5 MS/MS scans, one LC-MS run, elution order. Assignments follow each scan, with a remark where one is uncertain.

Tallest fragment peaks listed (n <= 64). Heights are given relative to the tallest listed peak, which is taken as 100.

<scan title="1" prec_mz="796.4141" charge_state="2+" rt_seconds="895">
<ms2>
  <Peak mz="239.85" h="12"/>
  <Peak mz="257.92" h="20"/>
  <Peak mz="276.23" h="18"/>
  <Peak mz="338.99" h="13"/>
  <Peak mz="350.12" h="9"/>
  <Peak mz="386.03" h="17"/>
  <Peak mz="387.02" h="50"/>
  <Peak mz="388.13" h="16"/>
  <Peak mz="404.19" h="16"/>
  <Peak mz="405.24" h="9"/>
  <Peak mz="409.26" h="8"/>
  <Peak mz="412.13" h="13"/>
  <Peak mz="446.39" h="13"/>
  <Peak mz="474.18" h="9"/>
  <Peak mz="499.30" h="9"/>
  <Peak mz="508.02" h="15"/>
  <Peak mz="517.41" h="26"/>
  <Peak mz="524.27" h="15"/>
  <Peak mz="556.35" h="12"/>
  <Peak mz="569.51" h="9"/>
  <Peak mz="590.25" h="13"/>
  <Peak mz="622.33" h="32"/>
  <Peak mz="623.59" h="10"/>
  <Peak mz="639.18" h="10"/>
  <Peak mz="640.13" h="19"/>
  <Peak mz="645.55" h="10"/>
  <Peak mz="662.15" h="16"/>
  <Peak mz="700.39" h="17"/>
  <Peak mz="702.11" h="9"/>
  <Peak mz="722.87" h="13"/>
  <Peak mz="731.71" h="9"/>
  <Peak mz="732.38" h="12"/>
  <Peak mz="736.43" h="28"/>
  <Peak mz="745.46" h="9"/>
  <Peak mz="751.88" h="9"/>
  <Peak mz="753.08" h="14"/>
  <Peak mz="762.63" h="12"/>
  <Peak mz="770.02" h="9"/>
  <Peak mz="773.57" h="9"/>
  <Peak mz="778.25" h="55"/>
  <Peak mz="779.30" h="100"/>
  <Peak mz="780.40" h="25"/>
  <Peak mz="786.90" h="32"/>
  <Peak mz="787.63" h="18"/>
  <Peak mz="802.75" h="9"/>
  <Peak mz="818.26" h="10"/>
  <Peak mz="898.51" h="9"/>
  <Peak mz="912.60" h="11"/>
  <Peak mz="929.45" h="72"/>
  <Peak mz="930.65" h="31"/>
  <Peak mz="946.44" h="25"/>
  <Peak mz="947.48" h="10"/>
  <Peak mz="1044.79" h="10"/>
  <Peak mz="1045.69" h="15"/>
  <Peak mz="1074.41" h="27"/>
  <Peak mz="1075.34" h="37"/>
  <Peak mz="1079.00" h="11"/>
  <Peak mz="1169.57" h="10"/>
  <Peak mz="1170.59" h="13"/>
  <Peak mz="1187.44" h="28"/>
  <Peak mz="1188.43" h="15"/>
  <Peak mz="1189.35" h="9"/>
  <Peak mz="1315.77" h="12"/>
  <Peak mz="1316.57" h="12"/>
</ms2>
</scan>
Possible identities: {"STGSDVDRQKLQEK selected as M+1": "99%"}
PTMs: none; Formula: C64H111N21O26; Share of listed intensity explained: 31%; Order not fixed by the main ion series: S1-T2, G3-D7, E13-K14
Peak annotations: 276.23 y2 | 404.19 y3 | 517.41 y4 | 645.55 y5 | 773.57 y6 | 929.45 y7 | 702.11 y12^2+ | 662.15 b7 | 818.26 b8 | 946.44 b9 | 1074.41 b10 | 1187.44 b11 | 1315.77 b12 | 499.30 y4-18 | 1169.57 b11-18 | 1170.59 b11-17 | 786.90 precursor-18^2+ | 947.48 b9 isotope | 1188.43 b11 isotope

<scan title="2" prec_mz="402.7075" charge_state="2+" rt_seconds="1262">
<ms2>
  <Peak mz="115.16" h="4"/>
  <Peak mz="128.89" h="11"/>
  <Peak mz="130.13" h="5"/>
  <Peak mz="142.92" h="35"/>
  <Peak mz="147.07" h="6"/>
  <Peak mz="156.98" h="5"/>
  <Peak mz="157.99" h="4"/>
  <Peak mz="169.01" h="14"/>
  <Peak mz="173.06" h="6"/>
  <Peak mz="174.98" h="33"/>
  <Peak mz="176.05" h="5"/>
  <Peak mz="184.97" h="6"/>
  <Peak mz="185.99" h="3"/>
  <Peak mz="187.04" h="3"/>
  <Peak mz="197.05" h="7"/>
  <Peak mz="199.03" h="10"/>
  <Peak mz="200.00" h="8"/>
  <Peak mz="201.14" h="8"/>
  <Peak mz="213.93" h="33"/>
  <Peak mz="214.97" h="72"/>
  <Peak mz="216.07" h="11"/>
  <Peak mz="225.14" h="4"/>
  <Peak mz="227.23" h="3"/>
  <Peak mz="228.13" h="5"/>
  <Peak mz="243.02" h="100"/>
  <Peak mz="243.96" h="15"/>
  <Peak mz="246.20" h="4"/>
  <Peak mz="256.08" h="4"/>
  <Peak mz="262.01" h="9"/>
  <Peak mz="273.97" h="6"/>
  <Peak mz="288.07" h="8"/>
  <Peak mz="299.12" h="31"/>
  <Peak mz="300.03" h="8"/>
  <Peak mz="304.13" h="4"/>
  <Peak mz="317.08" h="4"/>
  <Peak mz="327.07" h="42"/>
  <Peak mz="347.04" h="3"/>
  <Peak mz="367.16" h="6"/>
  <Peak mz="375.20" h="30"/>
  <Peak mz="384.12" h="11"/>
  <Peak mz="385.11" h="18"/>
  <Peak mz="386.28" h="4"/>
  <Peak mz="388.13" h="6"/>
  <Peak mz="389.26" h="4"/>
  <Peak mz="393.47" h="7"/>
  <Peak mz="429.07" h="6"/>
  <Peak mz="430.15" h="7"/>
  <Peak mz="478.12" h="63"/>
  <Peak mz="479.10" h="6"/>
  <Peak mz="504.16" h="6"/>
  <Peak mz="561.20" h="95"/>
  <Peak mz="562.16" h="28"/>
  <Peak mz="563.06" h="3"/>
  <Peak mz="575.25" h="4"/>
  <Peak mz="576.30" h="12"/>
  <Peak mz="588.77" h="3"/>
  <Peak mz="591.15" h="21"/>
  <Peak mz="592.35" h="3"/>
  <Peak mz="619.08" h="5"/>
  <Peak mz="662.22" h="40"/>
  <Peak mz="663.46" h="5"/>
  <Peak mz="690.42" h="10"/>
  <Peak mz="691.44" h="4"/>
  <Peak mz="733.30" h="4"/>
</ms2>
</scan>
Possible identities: {"AAAICAER": "99%"}
PTMs: none; Formula: C32H57N11O11S; Precursor mass error: +5.6 ppm; Share of listed intensity explained: 34%; Order not fixed by the main ion series: none
Peak annotations: 174.98 y1 | 304.13 y2 | 375.20 y3 | 478.12 y4 | 591.15 y5 | 662.22 y6 | 733.30 y7 | 142.92 b2 | 213.93 b3 | 327.07 b4 | 430.15 b5 | 156.98 y1-18 | 479.10 y4 isotope

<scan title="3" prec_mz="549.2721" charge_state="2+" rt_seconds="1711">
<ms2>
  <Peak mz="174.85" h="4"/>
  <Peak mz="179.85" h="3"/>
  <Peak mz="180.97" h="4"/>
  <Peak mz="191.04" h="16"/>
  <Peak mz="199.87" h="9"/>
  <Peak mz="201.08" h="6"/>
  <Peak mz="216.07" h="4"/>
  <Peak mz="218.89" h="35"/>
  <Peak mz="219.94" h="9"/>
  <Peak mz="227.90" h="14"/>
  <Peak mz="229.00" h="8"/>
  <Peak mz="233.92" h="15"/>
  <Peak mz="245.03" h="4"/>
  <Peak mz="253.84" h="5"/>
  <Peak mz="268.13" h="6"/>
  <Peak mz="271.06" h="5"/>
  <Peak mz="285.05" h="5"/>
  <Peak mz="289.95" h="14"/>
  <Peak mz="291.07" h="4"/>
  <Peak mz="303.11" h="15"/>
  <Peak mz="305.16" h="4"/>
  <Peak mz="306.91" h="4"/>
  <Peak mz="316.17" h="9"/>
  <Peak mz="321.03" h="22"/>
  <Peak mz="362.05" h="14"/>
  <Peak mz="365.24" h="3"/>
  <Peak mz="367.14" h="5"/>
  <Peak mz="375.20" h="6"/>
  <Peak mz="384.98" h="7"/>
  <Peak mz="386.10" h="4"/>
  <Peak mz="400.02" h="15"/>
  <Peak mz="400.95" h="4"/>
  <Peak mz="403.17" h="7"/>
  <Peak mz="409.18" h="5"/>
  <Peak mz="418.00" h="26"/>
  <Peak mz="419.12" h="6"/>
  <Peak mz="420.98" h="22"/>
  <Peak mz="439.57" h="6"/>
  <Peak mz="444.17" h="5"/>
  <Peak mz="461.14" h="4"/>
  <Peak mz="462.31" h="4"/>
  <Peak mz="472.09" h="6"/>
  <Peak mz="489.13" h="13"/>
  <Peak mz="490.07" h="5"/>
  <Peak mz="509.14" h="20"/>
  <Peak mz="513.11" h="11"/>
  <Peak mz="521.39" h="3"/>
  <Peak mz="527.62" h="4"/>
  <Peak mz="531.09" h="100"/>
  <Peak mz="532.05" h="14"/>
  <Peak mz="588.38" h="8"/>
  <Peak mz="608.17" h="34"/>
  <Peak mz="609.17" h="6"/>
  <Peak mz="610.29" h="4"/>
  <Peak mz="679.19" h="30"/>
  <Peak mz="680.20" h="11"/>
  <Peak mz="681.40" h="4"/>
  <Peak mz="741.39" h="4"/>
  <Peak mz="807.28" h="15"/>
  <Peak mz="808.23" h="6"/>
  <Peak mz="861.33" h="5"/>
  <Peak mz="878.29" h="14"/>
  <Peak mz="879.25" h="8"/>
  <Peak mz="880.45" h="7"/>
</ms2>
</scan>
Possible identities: {"FAAQ[+0.9840]AVM[+15.9949]GSAK": "50%", "FAAQAVM[+15.9949]GSAK selected as M+1": "15%"}
The extra dalton could be deamidation or an isotope peak.
Peak annotations, assuming the first: 362.05 y4 | 509.14 y5 | 608.17 y6 | 679.19 y7 | 879.25 y9 | 218.89 b2 | 289.95 b3 | 490.07 b5 | 861.33 y9-18 | 472.09 b5-18 | 191.04 a2 | 609.17 y6 isotope | 680.20 y7 isotope

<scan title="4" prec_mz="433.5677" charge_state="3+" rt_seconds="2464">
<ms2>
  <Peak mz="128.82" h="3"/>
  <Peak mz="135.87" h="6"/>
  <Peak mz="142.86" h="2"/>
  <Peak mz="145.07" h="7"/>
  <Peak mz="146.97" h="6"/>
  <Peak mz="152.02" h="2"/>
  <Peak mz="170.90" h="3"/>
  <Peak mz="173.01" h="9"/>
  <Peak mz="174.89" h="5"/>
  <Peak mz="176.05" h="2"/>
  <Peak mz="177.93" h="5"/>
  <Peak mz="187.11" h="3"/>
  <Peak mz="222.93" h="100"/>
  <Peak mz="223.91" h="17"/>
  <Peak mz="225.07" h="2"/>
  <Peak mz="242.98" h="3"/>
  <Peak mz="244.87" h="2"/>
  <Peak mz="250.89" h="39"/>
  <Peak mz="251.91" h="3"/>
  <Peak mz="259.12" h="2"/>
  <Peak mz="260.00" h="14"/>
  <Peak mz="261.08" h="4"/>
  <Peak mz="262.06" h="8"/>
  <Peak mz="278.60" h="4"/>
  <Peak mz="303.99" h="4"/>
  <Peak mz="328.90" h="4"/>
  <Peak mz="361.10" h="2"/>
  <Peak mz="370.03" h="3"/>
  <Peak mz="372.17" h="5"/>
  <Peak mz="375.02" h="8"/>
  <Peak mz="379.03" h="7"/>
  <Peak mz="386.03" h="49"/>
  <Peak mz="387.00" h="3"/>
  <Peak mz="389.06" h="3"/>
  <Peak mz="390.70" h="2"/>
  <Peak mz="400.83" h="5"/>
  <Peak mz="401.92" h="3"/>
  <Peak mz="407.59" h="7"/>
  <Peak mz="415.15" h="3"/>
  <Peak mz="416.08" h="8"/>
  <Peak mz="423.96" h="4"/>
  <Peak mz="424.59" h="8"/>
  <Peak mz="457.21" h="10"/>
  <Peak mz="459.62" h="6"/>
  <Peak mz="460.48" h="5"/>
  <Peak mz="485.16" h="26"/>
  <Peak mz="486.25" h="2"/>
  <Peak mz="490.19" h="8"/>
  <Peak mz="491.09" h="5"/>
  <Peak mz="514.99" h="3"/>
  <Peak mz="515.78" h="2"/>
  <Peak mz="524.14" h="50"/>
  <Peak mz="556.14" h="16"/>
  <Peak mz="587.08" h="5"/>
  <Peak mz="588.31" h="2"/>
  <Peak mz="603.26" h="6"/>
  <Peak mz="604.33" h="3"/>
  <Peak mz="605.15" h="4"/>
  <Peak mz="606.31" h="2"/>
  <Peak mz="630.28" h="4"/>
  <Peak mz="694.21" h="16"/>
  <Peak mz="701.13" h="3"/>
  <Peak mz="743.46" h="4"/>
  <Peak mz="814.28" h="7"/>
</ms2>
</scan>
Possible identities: {"STRGEVLAVGN[-17.0265]GR": "70%"}
Peak annotations: 174.89 y1 | 328.90 y3 | 386.03 y4 | 485.16 y5 | 556.14 y6 | 278.60 y6^2+ | 173.01 b3^2+ | 630.28 b6 | 814.28 b8 | 457.21 b9^2+ | 387.00 y4 isotope | 486.25 y5 isotope

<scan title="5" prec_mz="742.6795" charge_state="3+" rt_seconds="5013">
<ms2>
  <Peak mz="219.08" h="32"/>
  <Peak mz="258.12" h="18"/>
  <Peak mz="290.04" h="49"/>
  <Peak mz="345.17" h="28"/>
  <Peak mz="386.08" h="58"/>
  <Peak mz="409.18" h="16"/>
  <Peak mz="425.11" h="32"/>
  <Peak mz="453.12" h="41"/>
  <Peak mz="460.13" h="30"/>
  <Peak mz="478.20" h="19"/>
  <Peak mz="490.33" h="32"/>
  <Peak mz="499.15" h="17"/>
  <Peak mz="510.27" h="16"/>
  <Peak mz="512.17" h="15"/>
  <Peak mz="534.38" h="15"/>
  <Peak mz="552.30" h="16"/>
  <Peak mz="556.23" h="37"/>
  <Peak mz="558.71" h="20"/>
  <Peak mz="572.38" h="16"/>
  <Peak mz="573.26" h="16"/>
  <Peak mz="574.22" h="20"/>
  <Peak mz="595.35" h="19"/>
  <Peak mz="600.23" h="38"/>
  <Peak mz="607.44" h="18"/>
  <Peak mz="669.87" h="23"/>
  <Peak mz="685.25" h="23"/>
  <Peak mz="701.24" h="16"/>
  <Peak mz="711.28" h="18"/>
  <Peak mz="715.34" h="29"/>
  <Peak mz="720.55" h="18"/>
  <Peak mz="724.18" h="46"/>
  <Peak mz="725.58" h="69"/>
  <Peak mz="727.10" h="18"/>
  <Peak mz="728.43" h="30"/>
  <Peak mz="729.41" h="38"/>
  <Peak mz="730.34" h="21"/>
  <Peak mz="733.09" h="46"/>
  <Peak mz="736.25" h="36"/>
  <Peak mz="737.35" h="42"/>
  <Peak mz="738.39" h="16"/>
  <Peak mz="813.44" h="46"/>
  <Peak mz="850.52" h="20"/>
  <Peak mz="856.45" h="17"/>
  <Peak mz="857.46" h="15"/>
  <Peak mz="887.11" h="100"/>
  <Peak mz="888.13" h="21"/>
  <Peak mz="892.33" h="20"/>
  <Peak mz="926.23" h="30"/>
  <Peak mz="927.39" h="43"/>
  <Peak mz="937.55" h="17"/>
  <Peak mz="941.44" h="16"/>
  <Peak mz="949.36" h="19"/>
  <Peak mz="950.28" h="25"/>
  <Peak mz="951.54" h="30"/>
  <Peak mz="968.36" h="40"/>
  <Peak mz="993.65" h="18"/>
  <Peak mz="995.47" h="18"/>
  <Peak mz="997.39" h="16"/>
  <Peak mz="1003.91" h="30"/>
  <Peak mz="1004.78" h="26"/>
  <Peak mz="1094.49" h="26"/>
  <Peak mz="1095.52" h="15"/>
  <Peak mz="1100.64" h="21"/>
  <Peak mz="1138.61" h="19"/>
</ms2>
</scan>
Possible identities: {"FAAYFQQGNMESNGKYVDR selected as M+1": "99%"}
PTMs: none; Formula: C98H141N27O31S; Share of listed intensity explained: 33%; Order not fixed by the main ion series: F1-A2, A3-Y4, G8-M10, E11-N13, G14-K15, Y16-R19
Peak annotations: 552.30 y4 | 737.35 y6 | 534.38 y9^2+ | 685.25 y12^2+ | 813.44 y14^2+ | 887.11 y15^2+ | 1003.91 y17^2+ | 669.87 y17^3+ | 219.08 b2 | 453.12 b4 | 600.23 b5 | 728.43 b6 | 856.45 b7 | 711.28 b6-17 | 290.04 y2 or b3 | 968.36 y16^2+ or b17^2+ | 738.39 y6 isotope

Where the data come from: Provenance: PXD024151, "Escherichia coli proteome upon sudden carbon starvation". The sample derives from Escherichia coli. Conditions of this sample: material: cells. Digestion enzyme: trypsin. Instrument = LTQ Orbitrap Elite; fragmentation = CID. The fragment scans are low resolution (about ±0.5 m/z).